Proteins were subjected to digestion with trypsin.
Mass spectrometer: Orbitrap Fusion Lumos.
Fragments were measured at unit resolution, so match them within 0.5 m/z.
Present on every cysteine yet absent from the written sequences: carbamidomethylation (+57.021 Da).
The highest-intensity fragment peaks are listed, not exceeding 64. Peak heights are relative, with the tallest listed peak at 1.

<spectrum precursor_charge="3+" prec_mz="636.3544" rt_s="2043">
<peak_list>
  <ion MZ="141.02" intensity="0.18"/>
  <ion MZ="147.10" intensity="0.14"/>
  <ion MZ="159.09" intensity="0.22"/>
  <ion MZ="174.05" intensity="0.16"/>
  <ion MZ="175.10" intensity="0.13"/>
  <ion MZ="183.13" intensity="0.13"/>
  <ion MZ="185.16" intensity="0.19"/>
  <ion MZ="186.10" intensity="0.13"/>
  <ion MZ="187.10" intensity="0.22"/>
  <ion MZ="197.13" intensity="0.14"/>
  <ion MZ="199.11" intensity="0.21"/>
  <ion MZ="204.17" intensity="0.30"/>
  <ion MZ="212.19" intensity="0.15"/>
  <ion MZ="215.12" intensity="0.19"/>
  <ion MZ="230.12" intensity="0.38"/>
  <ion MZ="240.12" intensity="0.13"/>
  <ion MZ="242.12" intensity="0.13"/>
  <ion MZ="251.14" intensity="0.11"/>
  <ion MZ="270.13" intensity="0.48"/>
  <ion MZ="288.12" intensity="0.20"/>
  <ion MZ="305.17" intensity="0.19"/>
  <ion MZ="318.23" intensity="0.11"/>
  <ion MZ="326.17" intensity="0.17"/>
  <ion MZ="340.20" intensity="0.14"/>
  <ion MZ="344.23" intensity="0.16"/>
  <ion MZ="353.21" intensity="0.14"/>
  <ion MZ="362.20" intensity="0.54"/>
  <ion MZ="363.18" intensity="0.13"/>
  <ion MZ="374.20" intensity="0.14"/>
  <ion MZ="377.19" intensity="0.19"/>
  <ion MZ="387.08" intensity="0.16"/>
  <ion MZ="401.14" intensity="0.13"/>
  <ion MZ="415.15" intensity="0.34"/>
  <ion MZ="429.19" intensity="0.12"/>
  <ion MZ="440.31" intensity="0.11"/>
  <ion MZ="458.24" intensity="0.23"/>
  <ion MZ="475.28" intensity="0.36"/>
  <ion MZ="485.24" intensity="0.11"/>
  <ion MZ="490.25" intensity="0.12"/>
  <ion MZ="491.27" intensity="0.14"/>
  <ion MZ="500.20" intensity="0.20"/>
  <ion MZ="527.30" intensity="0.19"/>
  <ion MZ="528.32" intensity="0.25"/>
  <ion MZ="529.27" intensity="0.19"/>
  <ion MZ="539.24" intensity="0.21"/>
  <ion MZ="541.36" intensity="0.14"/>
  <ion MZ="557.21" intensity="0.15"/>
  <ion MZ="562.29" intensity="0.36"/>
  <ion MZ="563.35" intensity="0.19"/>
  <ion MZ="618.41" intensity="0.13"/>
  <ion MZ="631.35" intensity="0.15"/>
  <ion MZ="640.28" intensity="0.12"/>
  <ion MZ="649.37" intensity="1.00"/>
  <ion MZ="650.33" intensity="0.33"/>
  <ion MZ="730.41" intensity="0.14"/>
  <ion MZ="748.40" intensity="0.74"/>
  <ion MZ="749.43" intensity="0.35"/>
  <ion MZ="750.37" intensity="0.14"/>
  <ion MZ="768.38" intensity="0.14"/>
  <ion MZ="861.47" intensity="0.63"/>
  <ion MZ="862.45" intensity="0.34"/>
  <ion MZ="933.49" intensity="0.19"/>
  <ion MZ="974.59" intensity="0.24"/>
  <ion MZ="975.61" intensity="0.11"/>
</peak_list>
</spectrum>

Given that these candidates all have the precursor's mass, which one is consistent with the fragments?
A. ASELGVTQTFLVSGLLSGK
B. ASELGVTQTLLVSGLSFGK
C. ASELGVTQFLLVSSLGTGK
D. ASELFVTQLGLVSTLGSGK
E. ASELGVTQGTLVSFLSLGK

C, namely ASELGVTQFLLVSSLGTGK. Matches (b and y ions) = 7 for A, 8 for B, 16 for C, 10 for D and 7 for E.

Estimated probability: 0.99
Explained peaks: y7 at 649.37, y8 at 748.40, y9 at 861.47, y4 at 362.20, b3-H2O at 270.13, y6 at 562.29, y5 at 475.28, y8 iso1 at 749.43, y9 iso1 at 862.45, y7 iso1 at 650.33, y2 at 204.17, y10 at 974.59, b2 at 159.09, y2-NH3 at 187.10, b3 at 288.12, b9 at 933.49, y3 at 305.17, b2-H2O at 141.02, y4-H2O at 344.23, b6 at 557.21, y7-H2O at 631.35, y1 at 147.10, b8-H2O at 768.38, y8-H2O at 730.41, y4 iso1 at 363.18, b4 at 401.14, y10 iso1 at 975.61